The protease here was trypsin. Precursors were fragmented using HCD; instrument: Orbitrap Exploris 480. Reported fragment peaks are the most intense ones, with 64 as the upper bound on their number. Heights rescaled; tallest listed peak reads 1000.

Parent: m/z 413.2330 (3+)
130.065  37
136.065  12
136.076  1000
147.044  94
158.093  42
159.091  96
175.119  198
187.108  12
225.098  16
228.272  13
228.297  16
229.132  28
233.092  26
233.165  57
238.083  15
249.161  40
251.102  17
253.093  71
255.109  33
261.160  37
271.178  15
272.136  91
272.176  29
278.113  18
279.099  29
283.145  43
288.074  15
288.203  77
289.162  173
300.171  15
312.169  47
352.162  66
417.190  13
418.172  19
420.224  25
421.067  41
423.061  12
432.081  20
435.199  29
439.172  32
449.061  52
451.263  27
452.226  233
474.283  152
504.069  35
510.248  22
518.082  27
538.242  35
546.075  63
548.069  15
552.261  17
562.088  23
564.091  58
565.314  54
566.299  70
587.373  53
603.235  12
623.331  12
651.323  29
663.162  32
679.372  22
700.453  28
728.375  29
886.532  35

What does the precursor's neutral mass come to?
1236.677 Da, i.e. (m/z − 1.00728) × 3.

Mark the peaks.
158.093: y1-NH3, 159.091: imm. W, 175.119: y1, 187.108: a2, 229.132: y3-NH3^2+, 271.178: y2-NH3, 288.203: y2, 352.162: b3, 439.172: int DHW, 474.283: y3, 510.248: a4, 538.242: b4, 552.261: int DHWL, 587.373: y4, 623.331: a5, 651.323: b5, 700.453: y5, 886.532: y6

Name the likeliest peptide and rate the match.
1. VDHWLLWLR - 99%

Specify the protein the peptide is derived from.
RRM domain-containing protein (A0A8R2ANX3), residues 95 to 103.